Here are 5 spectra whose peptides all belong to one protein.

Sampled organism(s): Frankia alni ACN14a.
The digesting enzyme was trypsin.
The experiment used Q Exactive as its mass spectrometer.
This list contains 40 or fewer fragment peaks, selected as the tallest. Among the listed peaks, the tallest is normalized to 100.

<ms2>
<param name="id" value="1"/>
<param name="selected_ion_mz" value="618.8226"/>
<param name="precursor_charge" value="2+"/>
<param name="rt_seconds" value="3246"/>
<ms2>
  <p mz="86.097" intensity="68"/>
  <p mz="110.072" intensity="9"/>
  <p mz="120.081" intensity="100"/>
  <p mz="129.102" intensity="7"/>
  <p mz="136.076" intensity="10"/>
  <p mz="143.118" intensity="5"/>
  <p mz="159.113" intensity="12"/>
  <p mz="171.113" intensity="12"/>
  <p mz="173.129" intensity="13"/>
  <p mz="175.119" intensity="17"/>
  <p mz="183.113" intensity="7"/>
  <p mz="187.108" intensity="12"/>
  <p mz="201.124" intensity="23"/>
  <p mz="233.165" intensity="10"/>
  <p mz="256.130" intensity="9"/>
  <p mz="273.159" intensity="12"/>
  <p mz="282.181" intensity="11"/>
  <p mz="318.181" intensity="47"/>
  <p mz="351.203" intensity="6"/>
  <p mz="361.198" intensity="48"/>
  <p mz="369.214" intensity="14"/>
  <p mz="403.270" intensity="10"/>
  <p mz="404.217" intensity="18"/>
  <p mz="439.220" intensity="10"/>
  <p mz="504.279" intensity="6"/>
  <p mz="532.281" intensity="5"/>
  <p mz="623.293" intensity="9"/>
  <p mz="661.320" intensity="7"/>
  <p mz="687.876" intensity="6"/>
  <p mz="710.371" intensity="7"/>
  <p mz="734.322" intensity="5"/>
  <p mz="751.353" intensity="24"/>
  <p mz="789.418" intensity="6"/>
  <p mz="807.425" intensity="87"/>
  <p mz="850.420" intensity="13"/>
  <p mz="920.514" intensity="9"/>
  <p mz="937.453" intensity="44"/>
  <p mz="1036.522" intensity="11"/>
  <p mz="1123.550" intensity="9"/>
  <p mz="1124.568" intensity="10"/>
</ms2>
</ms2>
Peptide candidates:
* LSVSVQFDWR - very high, 99%
Peak labels: immonium L/I = 86.097 | immonium F = 120.081 | int SV-CO = 159.113 | a2 = 173.129 | y1 = 175.119 | b2-H2O = 183.113 | int SV = 187.108 | b2 = 201.124 | b3-H2O = 282.181 | y2 = 361.198 | b4-H2O = 369.214 | y4 = 623.293 | y5-NH3 = 734.322 | y5 = 751.353 | y6 = 850.420 | y7 = 937.453 | y8 = 1036.522 | y9 = 1123.550
Likely co-fragmented peptide: LGFLPGTLYEK [z=2] - b2 = 171.113 | b3 = 318.181 | y3 = 439.220 | y6 = 710.371 | y7 = 807.425 | y8 = 920.514

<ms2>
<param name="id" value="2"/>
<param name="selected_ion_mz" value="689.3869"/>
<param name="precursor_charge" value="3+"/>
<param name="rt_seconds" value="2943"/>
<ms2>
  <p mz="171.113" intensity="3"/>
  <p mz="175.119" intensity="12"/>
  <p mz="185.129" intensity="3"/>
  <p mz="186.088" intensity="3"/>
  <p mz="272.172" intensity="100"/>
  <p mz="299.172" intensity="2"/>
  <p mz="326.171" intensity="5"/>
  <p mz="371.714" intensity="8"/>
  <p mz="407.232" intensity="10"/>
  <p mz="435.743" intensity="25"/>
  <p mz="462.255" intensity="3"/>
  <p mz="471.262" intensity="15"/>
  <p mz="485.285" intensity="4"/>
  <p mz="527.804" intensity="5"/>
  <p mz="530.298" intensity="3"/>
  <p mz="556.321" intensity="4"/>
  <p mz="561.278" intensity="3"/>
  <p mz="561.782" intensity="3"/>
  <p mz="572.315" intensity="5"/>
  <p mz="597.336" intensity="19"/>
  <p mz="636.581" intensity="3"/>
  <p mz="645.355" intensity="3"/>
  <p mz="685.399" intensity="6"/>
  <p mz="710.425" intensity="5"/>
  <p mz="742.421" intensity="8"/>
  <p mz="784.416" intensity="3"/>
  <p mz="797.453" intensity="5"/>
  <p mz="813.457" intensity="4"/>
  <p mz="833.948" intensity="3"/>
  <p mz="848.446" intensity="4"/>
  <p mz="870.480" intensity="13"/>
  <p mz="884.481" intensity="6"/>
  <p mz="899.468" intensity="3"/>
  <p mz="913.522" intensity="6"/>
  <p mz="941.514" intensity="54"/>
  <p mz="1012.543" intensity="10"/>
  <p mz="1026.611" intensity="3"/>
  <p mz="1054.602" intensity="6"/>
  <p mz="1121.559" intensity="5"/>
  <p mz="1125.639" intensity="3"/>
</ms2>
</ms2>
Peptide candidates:
* RASVSALGAGALAGSSLPLDPR - high, 90%
Peak labels: int LG = 171.113 | y1 = 175.119 | int AL = 185.129 | int GAG = 186.088 | y2 = 272.172 | y5²⁺ = 299.172 | int PLD = 326.171 | b8²⁺ = 371.714 | b9²⁺ = 407.232 | b10²⁺ = 435.743 | b11-H2O²⁺ = 462.255 | b11²⁺ = 471.262 | b12²⁺ = 527.804 | b6 = 572.315 | y5 = 597.336 | b7 = 685.399 | y6 = 710.425 | b8 = 742.421 | y7 = 797.453 | b9 = 813.457 | b10 = 870.480 | y8 = 884.481 | a11 = 913.522 | b11 = 941.514 | y10 = 1012.543 | a12 = 1026.611 | b12 = 1054.602 | b13 = 1125.639

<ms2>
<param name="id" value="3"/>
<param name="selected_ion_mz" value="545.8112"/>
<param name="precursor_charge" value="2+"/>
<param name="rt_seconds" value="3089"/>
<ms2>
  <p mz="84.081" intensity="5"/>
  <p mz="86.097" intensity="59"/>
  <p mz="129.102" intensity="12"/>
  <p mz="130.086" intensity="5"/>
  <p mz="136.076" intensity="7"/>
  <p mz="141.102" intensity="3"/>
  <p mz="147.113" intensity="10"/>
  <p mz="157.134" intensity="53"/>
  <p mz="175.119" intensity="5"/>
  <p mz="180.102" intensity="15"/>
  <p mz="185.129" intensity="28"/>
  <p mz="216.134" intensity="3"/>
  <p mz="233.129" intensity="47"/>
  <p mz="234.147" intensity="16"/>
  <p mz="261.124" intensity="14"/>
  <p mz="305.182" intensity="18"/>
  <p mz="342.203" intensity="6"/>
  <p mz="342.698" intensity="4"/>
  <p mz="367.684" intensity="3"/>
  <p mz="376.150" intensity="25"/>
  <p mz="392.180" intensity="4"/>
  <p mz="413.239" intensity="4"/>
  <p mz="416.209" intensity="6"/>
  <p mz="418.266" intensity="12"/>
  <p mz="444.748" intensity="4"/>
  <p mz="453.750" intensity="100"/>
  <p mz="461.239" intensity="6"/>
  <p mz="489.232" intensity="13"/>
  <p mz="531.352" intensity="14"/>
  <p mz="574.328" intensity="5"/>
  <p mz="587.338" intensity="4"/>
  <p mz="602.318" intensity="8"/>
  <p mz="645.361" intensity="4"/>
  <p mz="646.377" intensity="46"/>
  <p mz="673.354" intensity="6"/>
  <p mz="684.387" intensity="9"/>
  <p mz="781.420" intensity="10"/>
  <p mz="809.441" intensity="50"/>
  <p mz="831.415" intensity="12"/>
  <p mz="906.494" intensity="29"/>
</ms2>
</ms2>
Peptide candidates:
* LAPYDLLASK - very high, 99%
Peak labels: immonium K-NH3 = 84.081 | immonium L/I = 86.097 | y1-H2O = 129.102 | y1-NH3 = 130.086 | immonium Y = 136.076 | y1 = 147.113 | a2 = 157.134 | b2 = 185.129 | y2-H2O = 216.134 | int PY-CO = 233.129 | y2 = 234.147 | int PY = 261.124 | y3 = 305.182 | int DLL = 342.203 | int PYD = 376.150 | int YDL = 392.180 | int DLLA = 413.239 | y4 = 418.266 | y8-H2O²⁺ = 444.748 | y8²⁺ = 453.750 | int PYDL = 489.232 | y5 = 531.352 | int PYDLL = 602.318 | a6 = 645.361 | y6 = 646.377 | b6 = 673.354 | y7 = 809.441 | y8 = 906.494

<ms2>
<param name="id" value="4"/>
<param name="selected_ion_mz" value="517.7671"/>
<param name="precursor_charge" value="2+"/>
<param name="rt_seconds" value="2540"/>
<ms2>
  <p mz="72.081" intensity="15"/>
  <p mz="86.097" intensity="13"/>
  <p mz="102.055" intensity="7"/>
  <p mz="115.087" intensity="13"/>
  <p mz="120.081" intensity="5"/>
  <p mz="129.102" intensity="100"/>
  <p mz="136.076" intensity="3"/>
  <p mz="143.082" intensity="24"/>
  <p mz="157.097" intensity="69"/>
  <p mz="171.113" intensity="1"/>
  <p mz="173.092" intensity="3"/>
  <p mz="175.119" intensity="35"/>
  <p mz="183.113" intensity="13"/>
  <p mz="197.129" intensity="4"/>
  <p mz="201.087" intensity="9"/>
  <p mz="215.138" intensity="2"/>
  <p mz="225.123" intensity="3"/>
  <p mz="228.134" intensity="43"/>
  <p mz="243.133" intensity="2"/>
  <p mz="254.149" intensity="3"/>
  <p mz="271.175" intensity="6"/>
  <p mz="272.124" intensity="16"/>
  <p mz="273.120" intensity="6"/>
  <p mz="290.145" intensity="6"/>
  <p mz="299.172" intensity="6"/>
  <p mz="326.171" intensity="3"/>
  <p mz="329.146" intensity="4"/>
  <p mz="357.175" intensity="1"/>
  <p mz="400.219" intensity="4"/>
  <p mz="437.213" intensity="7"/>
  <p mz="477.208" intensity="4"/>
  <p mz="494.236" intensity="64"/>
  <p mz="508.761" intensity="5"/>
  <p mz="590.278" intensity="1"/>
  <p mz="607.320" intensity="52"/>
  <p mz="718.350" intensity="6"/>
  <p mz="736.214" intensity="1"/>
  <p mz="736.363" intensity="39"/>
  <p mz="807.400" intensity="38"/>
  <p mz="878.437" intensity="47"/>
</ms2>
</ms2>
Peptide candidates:
* GVAAELGFDR - very high, 99%
Peak labels: immonium V = 72.081 | immonium L/I = 86.097 | immonium E = 102.055 | int AA-CO = 115.087 | immonium F = 120.081 | a2 = 129.102 | int AA = 143.082 | b2 = 157.097 | int VA = 171.113 | int AE-CO = 173.092 | y1 = 175.119 | int AE = 201.087 | int EL-CO = 215.138 | int EL-H2O = 225.123 | b3 = 228.134 | int EL = 243.133 | a4 = 271.175 | int AAE = 272.124 | y2-NH3 = 273.120 | y2 = 290.145 | b4 = 299.172 | y3 = 437.213 | y4-NH3 = 477.208 | y4 = 494.236 | parent-H2O²⁺ = 508.761 | y5 = 607.320 | y6-H2O = 718.350 | y6 = 736.363 | y7 = 807.400 | y8 = 878.437

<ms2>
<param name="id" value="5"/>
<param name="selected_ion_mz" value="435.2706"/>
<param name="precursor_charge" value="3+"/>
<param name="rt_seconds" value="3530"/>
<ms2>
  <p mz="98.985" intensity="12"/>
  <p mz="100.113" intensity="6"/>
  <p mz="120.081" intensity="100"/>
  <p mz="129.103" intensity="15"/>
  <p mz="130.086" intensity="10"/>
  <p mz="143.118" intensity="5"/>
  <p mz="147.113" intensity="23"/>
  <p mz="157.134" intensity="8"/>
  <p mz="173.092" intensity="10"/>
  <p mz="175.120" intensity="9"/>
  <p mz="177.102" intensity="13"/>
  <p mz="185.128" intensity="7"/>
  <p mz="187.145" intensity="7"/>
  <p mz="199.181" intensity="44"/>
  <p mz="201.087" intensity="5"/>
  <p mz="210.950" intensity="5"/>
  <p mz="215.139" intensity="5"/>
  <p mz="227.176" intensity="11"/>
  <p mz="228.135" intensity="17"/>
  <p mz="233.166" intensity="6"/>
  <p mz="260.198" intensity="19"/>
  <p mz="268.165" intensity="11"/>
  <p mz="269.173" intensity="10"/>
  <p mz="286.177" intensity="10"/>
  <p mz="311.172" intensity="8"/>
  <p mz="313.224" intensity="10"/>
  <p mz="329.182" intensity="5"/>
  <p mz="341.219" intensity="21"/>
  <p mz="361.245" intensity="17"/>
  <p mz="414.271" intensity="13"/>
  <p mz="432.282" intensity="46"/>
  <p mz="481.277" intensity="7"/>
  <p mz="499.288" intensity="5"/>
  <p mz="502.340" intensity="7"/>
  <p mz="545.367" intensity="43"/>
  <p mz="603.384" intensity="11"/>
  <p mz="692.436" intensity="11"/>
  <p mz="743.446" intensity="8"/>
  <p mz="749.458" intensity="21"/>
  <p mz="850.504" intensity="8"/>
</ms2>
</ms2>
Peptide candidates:
* LIGGLTGFLATLK - very high, 99%
Peak labels: immonium F = 120.081 | y1-H2O = 129.103 | y1-NH3 = 130.086 | y1 = 147.113 | int LA-CO = 157.134 | int AT = 173.092 | int LA = 185.128 | int LT-CO = 187.145 | a2 = 199.181 | int LT = 215.139 | b2 = 227.176 | int IGG = 228.135 | y2 = 260.198 | int LAT-H2O = 268.165 | int LAT = 286.177 | a4 = 313.224 | int GGLT = 329.182 | b4 = 341.219 | y3 = 361.245 | y4-H2O = 414.271 | y4 = 432.282 | y5 = 545.367 | y6 = 692.436 | y7 = 749.458 | y8 = 850.504

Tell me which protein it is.
Argininosuccinate lyase (argH, Q0RFB3).

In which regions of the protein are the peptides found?
LSVSVQFDWR (59-68), LAPYDLLASK (69-78), RASVSALGAGALAGSSLPLDPR (228-249), GVAAELGFDR (250-259), LIGGLTGFLATLK (338-350).

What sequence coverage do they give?
65 out of 504 residues (13%).